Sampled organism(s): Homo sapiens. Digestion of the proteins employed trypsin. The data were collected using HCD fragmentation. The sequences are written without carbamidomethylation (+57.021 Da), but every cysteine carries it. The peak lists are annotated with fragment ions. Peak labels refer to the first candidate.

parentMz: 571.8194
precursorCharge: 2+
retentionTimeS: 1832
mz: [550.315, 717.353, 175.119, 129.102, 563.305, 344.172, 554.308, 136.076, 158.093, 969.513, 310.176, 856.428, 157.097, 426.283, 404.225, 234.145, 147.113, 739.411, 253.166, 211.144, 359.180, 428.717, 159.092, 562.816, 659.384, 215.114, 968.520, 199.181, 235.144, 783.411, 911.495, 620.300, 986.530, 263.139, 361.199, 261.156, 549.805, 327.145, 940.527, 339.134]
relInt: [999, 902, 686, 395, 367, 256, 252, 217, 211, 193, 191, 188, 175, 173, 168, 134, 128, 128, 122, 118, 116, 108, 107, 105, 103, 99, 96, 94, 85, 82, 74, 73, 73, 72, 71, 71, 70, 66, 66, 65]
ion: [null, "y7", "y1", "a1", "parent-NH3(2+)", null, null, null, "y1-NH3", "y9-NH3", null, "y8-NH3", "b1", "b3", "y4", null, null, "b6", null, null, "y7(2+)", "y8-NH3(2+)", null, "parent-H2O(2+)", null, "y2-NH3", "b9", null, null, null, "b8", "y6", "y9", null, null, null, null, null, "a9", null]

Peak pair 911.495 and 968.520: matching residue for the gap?
The separation is 57.025, consistent with glycine (G) at residue mass 57.021.

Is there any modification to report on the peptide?
Yes, it bears carbamylation on the N-terminus.

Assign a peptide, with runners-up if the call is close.
1) [+43.0058]-IIRPSETAGR 0.99

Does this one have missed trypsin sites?
Missed sites: 0.